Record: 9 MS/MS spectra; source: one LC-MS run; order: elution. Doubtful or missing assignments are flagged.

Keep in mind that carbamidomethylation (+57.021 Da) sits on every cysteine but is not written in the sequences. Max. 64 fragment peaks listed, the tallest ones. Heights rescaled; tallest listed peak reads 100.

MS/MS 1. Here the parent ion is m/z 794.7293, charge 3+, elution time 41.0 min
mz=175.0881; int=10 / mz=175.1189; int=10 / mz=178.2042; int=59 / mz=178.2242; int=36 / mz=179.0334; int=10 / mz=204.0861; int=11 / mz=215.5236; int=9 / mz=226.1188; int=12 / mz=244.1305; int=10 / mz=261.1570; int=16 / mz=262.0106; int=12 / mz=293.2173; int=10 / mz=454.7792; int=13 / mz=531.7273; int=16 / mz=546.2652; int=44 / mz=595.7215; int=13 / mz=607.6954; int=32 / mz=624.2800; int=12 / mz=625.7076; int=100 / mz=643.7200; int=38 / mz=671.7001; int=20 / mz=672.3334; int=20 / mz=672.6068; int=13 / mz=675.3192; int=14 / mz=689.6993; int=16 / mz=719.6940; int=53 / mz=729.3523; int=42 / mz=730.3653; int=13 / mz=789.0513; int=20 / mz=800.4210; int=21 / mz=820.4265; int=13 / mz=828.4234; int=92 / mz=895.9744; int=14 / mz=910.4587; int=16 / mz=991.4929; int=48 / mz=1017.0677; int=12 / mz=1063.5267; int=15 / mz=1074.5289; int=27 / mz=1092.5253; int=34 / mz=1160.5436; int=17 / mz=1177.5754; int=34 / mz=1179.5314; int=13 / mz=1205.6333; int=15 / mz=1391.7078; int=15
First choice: LRTEGDGVYTLNNEKQW(ox)TNK - 35%; else something unlisted - 65%
Measured neutral mass: 2381.166 Da
Peaks accounted for: {"828.4234": "b8", "991.4929": "b9", "546.2652": "y4-H2O", "729.3523": "b7", "1092.5253": "b10", "1177.5754": "y9", "1074.5289": "b10-H2O", "672.3334": "b6", "789.0513": "prec-NH3^3+", "1160.5436": "y9-NH3", "261.1570": "y2", "1205.6333": "b11", "1391.7078": "y11", "1063.5267": "y8", "675.3192": "y5-NH3", "820.4265": "y6", "244.1305": "y2-NH3"}

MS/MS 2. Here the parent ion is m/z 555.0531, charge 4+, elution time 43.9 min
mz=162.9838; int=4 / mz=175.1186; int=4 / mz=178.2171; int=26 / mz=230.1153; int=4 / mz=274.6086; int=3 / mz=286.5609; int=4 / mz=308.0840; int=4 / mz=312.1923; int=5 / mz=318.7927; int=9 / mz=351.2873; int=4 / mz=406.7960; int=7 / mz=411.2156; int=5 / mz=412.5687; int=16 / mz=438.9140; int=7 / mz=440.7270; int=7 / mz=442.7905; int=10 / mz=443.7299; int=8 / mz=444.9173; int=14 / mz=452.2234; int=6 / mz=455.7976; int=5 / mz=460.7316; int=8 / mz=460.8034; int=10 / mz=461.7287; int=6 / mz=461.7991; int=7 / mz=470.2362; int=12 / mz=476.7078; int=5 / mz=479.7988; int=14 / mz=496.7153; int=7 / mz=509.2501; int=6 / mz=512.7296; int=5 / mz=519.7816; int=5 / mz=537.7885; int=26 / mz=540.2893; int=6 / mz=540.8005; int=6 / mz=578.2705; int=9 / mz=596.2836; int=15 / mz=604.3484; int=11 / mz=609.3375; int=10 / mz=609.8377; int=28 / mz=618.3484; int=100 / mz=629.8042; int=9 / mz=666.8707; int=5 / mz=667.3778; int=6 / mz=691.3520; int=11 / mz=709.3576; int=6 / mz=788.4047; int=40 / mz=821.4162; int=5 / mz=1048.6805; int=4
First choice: no confident match
Measured neutral mass: 2216.183 Da

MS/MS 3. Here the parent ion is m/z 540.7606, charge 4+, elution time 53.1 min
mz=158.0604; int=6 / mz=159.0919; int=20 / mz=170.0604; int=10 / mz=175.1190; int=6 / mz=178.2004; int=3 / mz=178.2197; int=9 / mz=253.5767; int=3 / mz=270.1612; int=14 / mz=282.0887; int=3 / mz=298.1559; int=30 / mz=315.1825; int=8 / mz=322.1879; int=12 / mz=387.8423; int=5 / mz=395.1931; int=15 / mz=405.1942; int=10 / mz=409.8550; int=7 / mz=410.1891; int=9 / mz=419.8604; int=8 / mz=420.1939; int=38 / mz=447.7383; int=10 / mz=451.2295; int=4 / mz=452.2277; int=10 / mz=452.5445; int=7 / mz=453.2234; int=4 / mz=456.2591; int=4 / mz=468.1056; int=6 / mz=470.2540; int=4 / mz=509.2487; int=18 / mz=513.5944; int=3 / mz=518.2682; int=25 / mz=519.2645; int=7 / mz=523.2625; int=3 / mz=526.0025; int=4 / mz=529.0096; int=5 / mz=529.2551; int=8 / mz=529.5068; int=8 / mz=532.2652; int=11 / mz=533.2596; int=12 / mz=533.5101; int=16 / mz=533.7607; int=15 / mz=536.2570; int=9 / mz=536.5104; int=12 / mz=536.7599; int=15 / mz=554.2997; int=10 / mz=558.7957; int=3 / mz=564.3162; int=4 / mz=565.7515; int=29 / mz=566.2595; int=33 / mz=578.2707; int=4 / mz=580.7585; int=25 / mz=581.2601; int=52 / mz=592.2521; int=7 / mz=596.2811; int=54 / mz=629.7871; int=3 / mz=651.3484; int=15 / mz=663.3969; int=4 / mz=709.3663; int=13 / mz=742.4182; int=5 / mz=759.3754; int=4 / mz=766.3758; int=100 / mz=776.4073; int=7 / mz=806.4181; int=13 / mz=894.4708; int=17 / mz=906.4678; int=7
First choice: REEAPSLRPAPPPISGGGYR plus an iron(III) ion in place of three protons (+52.911 Da), site not determined - 40%; else something unlisted - 60%
Measured neutral mass: 2159.013 Da
Peaks accounted for: {"596.2811": "y6", "580.7585": "b10^2+", "509.2487": "y5", "536.7599": "prec-NH3^4+ iso1", "806.4181": "y8", "709.3663": "y7", "536.5104": "prec-NH3^4+", "452.2277": "y4", "536.2570": "prec-H2O^4+", "419.8604": "b11^3+", "468.1056": "b3", "175.1190": "y1", "578.2707": "y6-H2O"}

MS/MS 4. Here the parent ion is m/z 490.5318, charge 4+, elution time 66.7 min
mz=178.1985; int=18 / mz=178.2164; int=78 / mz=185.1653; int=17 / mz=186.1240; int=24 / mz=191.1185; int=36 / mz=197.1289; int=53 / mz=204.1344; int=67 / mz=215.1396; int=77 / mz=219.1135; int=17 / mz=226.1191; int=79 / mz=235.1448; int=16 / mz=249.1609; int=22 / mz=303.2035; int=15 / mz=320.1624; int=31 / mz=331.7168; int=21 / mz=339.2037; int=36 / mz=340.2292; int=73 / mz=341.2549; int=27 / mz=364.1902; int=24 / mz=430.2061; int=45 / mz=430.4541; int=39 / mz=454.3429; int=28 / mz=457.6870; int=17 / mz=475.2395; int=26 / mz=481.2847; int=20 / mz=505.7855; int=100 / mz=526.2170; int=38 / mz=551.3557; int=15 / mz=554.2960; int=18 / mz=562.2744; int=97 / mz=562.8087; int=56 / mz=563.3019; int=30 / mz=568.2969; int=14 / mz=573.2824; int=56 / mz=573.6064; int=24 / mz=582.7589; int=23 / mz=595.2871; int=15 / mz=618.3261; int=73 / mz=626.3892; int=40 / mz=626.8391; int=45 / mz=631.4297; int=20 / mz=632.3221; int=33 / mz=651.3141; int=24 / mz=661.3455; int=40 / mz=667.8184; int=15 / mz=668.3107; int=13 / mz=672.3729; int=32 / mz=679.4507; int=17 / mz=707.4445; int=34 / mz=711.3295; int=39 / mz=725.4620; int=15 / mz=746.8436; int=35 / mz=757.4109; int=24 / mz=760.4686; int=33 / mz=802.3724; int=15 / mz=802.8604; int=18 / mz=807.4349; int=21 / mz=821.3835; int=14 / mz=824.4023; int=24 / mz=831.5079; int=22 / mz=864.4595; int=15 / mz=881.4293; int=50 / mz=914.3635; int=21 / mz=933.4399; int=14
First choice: KVLLD(-h2o)GVQNPRPEDLVGK - 75%; else something unlisted - 25%
Measured neutral mass: 1958.098 Da
Peaks accounted for: {"505.7855": "y9^2+", "618.3261": "y11-NH3^2+", "204.1344": "y2", "562.8087": "y10^2+", "626.8391": "y11^2+", "707.4445": "b7", "454.3429": "b4", "341.2549": "b3", "186.1240": "y2-H2O", "757.4109": "y7", "554.2960": "y10-NH3^2+", "679.4507": "a7", "551.3557": "b5", "595.2871": "int PRPED", "303.2035": "y3"}

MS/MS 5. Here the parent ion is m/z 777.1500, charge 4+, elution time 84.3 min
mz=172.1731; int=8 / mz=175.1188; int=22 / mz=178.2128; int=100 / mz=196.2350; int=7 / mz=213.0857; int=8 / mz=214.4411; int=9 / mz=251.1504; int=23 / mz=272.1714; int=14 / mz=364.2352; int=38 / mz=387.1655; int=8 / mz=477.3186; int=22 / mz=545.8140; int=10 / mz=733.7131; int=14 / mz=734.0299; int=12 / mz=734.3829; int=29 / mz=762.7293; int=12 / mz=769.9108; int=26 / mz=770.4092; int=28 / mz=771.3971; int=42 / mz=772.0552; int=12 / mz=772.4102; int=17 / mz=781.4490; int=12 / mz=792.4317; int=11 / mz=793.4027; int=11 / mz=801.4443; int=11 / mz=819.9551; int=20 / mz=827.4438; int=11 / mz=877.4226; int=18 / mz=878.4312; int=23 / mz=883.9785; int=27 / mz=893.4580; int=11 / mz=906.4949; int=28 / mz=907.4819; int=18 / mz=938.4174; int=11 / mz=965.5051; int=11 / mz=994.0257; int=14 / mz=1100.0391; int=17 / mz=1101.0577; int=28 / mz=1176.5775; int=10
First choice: IHILPSMNPDGYEVAAAQGPNKHGYLVGR with an M+1 precursor - 90%
Modifications: none | Calculated monoisotopic mass: 3103.5662 Da | Measured neutral mass: 3104.571 Da (M+1 peak)
Peaks accounted for: {"364.2352": "b3", "734.3829": "y14^2+", "906.4949": "b8", "770.4092": "y15^2+ iso1", "883.9785": "y17^2+", "769.9108": "y15^2+", "251.1504": "b2", "175.1188": "y1", "477.3186": "b4", "1100.0391": "y21^2+", "772.4102": "prec-H2O^4+", "994.0257": "y19^2+", "733.7131": "y21^3+", "792.4317": "b7", "965.5051": "y18^2+", "801.4443": "y7", "213.0857": "int PD"}

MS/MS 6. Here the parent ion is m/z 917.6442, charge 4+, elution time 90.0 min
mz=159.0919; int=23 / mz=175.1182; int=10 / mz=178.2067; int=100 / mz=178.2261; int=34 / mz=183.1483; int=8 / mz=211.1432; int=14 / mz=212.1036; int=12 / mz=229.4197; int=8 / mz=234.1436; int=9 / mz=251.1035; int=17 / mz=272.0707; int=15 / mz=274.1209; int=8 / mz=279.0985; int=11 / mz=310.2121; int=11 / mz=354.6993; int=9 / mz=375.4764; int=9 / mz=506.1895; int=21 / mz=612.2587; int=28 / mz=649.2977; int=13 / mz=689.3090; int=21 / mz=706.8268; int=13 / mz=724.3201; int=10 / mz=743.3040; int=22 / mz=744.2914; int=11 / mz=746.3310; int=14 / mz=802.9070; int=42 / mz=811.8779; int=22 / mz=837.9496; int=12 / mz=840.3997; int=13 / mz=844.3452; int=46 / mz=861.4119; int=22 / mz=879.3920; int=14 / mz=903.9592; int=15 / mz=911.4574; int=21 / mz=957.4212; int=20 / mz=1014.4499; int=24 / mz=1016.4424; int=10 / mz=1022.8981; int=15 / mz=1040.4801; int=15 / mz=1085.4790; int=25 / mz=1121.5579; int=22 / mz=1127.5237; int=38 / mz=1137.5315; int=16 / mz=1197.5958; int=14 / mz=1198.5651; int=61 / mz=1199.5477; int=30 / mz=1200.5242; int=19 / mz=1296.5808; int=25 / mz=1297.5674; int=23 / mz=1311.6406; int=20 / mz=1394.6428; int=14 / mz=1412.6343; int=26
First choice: CQSWSSMTPHWHEKTPENFPN(deam)AGLTMNYCR - 80%; else CQSWSSMTPHWHEKTPEN(deam)FPNAGLTMNYCR - 5%; else something unlisted - 15%
Positional isomers that this scan does not fully resolve.
Protein's organism: Macaca mulatta | Measured neutral mass: 3666.548 Da
Peaks accounted for for the first candidate: {"844.3452": "y6", "612.2587": "y4", "1412.6343": "b24^2+", "1085.4790": "y9", "1014.4499": "y8", "159.0919": "Imm-W", "1297.5674": "y11", "743.3040": "y5", "957.4212": "y7", "1200.5242": "y10", "272.0707": "b2-NH3", "649.2977": "y11^2+", "175.1182": "y1"}

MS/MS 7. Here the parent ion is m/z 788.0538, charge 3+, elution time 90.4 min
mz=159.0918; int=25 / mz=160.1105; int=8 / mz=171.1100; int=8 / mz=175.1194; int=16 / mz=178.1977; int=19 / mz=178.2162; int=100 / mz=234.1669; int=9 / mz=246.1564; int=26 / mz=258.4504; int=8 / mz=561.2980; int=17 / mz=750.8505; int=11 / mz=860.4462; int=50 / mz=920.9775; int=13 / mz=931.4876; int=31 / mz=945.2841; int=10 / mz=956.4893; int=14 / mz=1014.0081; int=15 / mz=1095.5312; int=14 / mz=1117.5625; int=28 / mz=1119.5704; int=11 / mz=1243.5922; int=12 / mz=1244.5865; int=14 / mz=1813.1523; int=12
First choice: GNYDAAQ(deam)RGPGGVWAAEVISDAR with an M+1 precursor - 45%; else GNYDAAQRGPGGVWAAEVISDAR with an M+2 precursor - 45%
The 1 Da shift has two readings: isotope or deamidation.
Measured neutral mass: 2361.140 Da (M+1 peak)
Peaks accounted for for the first candidate: {"860.4462": "y8", "931.4876": "y9", "1117.5625": "y10", "246.1564": "y2", "159.0918": "Imm-W", "561.2980": "y5", "175.1194": "y1", "1014.0081": "y20^2+", "1244.5865": "b13", "956.4893": "y19^2+", "1095.5312": "y21^2+", "920.9775": "y18^2+"}

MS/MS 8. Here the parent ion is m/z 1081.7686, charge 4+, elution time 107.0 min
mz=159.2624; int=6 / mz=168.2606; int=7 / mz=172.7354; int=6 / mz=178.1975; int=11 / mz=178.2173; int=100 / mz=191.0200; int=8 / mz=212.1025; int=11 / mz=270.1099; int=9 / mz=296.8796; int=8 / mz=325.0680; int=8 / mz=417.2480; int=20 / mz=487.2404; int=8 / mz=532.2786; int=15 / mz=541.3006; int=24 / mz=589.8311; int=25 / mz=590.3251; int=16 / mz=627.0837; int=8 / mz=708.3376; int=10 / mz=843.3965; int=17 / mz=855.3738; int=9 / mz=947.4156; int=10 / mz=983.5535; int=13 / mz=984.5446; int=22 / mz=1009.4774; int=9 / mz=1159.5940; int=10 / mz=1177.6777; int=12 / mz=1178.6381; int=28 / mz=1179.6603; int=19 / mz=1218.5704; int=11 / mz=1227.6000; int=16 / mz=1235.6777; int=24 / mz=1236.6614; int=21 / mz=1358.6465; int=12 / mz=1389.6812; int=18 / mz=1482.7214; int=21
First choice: VGPNSVQCYHFGLSPDLPTCKEQVQSCGPPPELLN(deam)GNVK - 60%; else something unlisted - 40%
Measured neutral mass: 4323.045 Da
Peaks accounted for: {"1178.6381": "y11", "589.8311": "y11^2+", "541.3006": "y10^2+", "1235.6777": "y12", "984.5446": "y9", "1482.7214": "y14", "417.2480": "y4", "1389.6812": "y25^2+", "532.2786": "y5", "1218.5704": "y22-NH3^2+"}

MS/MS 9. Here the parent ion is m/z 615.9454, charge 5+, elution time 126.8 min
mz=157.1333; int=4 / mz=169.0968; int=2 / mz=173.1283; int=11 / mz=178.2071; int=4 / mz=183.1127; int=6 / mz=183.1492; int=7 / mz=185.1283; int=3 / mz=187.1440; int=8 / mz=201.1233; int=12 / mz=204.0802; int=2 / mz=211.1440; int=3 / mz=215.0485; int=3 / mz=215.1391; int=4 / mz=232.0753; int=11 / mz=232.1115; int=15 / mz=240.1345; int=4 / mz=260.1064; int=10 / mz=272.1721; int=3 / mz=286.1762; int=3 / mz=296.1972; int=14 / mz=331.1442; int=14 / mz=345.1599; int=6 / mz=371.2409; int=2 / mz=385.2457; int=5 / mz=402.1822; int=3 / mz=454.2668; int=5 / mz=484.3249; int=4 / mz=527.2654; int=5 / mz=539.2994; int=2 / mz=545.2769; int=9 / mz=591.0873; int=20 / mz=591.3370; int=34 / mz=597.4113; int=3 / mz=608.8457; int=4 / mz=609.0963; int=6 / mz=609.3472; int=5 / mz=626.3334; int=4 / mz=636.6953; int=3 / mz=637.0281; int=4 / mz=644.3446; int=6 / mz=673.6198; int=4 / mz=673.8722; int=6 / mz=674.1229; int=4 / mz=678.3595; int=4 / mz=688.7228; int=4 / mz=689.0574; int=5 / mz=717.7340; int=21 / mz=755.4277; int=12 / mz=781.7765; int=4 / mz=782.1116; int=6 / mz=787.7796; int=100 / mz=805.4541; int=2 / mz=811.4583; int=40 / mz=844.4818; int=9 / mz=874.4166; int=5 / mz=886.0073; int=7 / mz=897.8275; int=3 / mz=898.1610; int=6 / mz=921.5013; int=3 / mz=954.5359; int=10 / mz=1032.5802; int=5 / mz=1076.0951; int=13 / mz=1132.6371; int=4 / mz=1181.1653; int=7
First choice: VTLACVAPLSGVHFQLWRGEKELLVPR - 75%; else something unlisted - 25%
Measured neutral mass: 3074.691 Da
Peaks accounted for: {"787.7796": "y20^3+", "811.4583": "y21^3+", "717.7340": "y18^3+", "232.1115": "int CV-CO", "296.1972": "b3-H2O", "331.1442": "int ACV", "1076.0951": "y18^2+", "755.4277": "y19^3+", "201.1233": "b2", "232.0753": "int AC", "173.1283": "a2", "260.1064": "int CV", "954.5359": "y15^2+", "545.2769": "b5", "844.4818": "y22^3+", "187.1440": "int TL-CO", "183.1492": "int PL-CO", "1181.1653": "y20^2+", "886.0073": "y14^2+", "345.1599": "int LAC", "644.3446": "b6", "898.1610": "y23^3+ iso1", "183.1127": "b2-H2O", "1032.5802": "y17^2+", "385.2457": "b4", "454.2668": "int PLSGV", "527.2654": "b5-H2O", "689.0574": "y17^3+ iso1", "637.0281": "y15^3+ iso1", "626.3334": "b6-H2O", "215.1391": "int TL", "157.1333": "int LA-CO", "484.3249": "y4", "688.7228": "y17^3+", "1132.6371": "y19^2+", "402.1822": "int ACVA", "185.1283": "int LA", "636.6953": "y15^3+", "211.1440": "int PL", "897.8275": "y23^3+", "921.5013": "y24^3+", "286.1762": "int TLA", "272.1721": "y2", "597.4113": "y5", "371.2409": "y3", "169.0968": "int AP", "204.0802": "int AC-CO"}

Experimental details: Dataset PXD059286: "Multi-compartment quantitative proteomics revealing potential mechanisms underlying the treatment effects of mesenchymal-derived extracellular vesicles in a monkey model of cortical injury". The sample was taken from Macaca mulatta. Sample conditions: material: depleted plasma; health: cortical injury of primary motor cortex; time: 14 days after injury (before second infusion). Proteolytic enzyme: trypsin. Acquisition details: instrument Orbitrap Fusion Lumos, fragmentation HCD.